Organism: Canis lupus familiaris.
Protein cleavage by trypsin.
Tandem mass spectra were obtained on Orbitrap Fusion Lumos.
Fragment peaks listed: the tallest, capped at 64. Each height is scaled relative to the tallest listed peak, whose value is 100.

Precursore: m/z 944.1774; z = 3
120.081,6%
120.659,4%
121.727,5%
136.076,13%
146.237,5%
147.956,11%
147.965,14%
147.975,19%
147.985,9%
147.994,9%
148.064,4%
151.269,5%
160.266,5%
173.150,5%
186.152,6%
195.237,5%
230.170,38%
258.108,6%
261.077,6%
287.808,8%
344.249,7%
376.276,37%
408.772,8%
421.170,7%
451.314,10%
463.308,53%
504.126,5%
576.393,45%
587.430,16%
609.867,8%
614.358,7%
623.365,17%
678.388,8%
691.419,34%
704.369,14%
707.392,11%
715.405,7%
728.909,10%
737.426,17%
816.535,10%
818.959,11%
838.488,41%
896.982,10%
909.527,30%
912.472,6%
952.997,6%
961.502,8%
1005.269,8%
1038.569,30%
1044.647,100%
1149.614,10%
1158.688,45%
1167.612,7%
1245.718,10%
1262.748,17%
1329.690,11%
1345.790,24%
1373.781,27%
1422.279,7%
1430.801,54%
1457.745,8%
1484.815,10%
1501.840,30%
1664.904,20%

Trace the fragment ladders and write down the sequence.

For the precursor at m/z 944.1774 in charge state 3+, the neutral mass is 2829.510 Da.

Beginning at water plus a proton (19.018), read the y ions from the C-terminus:
y1 376.276: +357.258 = K(+229.16)
y2 463.308: +87.032 = S
y3 576.393: +113.085 = L/I
y4 691.419: +115.026 = D
y5 838.488: +147.069 = F
y6 909.527: +71.039 = A
y7 1038.569: +129.042 = E
y9 1329.690: +291.121 = tentatively Q + Y, order unknown
y ion 1457.745: +128.055 = tentatively Q, or A + G, order unknown
Spacing between the final y ion and MH+: 1372.77 = a gap of unknown composition

Beginning at a proton (1.007), read the b ions from the N-terminus:
b1 587.430: +586.423 = K(+229.16) with the terminal +229.16
b3 816.535: +229.105 = tentatively Q + T, order unknown
b5 1044.647: +228.112 = tentatively D + L/I, or E + V, or M + P, order unknown
b6 1158.688: +114.041 = N
b7 1245.718: +87.030 = S
b8 1373.781: +128.063 = Q
b9 1430.801: +57.020 = G
b10 1501.840: +71.039 = A
b11 1664.904: +163.064 = Y

Joining the ladders at b 1664.904 and y 1038.569: 128.05 = Q

From these steps alone: [+229.1629]-K[+229.1629](229.105 Da)(228.112 Da)NSQGAYQEAFDLSK[+229.1629]. I and L are not distinguished.

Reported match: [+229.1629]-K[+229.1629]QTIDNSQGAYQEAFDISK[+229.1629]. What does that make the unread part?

QT weighs 229.106, for the gap of 229.105.
ID weighs 228.111, for the gap of 228.112.
The whole peptide comes to 2829.512 Da, against 2829.510 measured.

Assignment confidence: secure
Assigned peaks: {"imm F": 120.081, "imm Y": 136.076, "cleaved tag": 230.170, "int QE": 258.108, "y1": 376.276, "b3++": 408.772, "int YQE": 421.170, "y2": 463.308, "y3": 576.393, "b1": 587.430, "b7-H2O++": 614.358, "b7++": 623.365, "b8-H2O++": 678.388, "y4": 691.419, "b9-NH3++": 707.392, "b3": 816.535, "y5": 838.488, "b12++": 896.982, "y6": 909.527, "b13-NH3++": 952.997, "b13++": 961.502, "y7": 1038.569, "b5": 1044.647, "b6": 1158.688, "b7": 1245.718, "y9": 1329.690, "a8": 1345.790, "b8": 1373.781, "b9": 1430.801, "y11": 1457.745, "b10-NH3": 1484.815, "b10": 1501.840, "b11": 1664.904}